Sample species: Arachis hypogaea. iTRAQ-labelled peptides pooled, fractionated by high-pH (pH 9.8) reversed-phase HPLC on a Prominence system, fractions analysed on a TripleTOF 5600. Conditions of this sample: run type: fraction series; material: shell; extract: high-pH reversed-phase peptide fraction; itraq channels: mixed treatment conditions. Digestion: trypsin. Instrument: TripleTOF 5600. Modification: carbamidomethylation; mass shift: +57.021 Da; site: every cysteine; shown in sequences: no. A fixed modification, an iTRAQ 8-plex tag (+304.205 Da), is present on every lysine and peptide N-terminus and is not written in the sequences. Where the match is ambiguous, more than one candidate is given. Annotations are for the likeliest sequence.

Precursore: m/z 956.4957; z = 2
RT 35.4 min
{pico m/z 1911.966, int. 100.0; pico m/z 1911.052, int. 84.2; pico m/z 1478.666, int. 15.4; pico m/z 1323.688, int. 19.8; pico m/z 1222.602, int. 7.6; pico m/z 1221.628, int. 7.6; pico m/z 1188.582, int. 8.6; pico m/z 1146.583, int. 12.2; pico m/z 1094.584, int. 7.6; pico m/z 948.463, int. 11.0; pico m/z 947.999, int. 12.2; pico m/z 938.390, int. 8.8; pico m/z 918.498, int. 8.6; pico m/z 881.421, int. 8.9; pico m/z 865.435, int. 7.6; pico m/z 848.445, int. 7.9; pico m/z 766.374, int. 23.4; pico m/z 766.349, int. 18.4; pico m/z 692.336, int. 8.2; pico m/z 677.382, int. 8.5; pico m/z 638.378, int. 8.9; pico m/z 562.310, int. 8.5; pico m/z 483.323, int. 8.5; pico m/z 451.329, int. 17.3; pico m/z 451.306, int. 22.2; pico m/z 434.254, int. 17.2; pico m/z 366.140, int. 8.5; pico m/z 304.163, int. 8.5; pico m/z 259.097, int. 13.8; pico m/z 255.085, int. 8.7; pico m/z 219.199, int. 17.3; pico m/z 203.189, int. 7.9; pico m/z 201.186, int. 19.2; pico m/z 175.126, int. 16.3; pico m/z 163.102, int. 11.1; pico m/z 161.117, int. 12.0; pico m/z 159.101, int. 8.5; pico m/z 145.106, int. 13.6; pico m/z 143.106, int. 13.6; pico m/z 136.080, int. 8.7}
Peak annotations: y2 +ER 304.163 | y6 766.374 | y10 1221.628 | b1 +E 434.254 | b2 +Q 562.310 | b5 +ENL 918.498 | b7 +ID 1146.583 | p 1911.966
Peptide candidates:
  EQENLIDVFSEER - 0.90
PTMs: only the fixed ones
Calculated monoisotopic mass: 1910.9528 Da
Intensity explained: 29%
Residues whose order the peaks leave open: N4-L5, I6-D7, V8-E11, E12-R13